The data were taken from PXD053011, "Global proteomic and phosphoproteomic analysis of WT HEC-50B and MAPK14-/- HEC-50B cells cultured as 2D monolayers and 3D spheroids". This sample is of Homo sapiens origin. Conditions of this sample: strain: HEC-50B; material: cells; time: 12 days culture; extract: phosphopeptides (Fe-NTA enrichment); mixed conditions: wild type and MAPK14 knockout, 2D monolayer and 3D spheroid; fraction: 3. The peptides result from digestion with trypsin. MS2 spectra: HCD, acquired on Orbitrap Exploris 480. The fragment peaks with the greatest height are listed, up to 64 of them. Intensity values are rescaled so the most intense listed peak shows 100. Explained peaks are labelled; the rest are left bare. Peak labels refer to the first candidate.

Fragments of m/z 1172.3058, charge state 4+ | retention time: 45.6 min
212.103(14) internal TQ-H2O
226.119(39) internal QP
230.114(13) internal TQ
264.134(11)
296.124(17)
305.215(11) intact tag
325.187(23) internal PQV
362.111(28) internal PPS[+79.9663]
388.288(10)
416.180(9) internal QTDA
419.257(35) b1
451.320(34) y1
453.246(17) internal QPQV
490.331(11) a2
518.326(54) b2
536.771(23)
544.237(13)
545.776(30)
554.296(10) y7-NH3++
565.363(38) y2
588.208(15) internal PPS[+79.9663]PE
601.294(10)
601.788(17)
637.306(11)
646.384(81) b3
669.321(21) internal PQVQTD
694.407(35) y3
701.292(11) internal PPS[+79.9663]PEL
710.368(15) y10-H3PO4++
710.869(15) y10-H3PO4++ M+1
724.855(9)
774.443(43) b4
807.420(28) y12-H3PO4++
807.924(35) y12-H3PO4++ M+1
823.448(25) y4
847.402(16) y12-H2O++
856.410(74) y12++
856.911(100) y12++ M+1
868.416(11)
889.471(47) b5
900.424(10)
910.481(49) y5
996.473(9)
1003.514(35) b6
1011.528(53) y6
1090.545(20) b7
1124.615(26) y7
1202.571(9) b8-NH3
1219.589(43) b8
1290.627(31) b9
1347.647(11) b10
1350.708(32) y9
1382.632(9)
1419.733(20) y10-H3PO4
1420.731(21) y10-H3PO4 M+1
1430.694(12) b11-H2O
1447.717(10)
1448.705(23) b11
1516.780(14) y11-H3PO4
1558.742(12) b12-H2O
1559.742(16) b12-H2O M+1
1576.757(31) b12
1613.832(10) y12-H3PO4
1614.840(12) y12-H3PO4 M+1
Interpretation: [+304.2071]-NVQQDNSEAGTQPQVQTDAQQTSQSPPS[+79.9663]PELTSEENK[+304.2071] (high, 99%)
Formula: C177[13C]14H308N51[15N]4O79P
Calculated monoisotopic mass: 4685.1863 Da
Error: +1.7 ppm
Intensity explained: 87%
Protein match: Heat shock protein 105 kDa (HSPH1, Q92598)
Organism: Homo sapiens
Measured neutral mass: 4685.194 Da
Order taken from the database: P13-S25, P26-S28, P29-E30